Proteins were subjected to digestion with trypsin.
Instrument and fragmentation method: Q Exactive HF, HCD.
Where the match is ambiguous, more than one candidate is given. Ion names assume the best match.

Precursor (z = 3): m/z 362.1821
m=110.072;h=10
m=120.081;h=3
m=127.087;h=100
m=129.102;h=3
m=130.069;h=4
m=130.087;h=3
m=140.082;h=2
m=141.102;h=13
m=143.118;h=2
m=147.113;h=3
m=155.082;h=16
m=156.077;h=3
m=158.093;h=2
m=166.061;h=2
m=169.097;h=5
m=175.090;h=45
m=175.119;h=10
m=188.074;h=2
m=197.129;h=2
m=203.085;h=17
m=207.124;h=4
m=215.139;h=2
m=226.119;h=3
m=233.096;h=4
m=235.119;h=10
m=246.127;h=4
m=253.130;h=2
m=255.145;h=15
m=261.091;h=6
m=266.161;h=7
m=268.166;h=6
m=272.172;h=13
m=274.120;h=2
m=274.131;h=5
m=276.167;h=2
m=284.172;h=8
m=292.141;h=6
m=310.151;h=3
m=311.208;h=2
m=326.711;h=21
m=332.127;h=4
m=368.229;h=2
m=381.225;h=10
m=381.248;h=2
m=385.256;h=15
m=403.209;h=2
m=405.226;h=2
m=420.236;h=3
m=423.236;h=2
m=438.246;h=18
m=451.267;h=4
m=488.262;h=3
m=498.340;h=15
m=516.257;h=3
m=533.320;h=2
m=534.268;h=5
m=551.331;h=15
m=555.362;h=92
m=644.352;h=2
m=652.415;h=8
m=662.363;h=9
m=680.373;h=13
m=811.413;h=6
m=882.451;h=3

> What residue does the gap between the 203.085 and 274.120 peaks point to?
The gap comes to 71.035. The residue that fits is alanine (A), residue mass 71.037.

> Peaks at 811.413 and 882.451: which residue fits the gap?
The two peaks differ by 71.038; this matches alanine (A), residue mass 71.037.

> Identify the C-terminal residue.
Lysine, symbol K.

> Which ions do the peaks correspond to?
175.090 (a2) | 438.246 (y4) | 203.085 (b2) | 551.331 (y5) | 680.373 (y6) | 110.072 (imm H) | 381.225 (y3) | 662.363 (y6-H2O) | 284.172 (y2) | 266.161 (y2-H2O) | 268.166 (internal LGP) | 292.141 (internal GPH) | 811.413 (y7) | 246.127 (a3) | 332.127 (internal AME) | 130.087 (y1-NH3) | 147.113 (y1) | 882.451 (y8) | 129.102 (y1-H2O) | 420.236 (y4-H2O) | 405.226 (internal LGPH) | 276.167 (y5 2+) | 274.120 (b3)

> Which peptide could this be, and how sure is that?
AMAMELGPHK, 0.99

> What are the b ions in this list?
b2 and b3.

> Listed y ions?
y1, y2, y3, y4, y5, y6, y7 and y8.

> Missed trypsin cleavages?
No site was missed.

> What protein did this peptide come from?
Carbonyl reductase [NADPH] 2 (Cbr2, P08074), residues 162 to 171.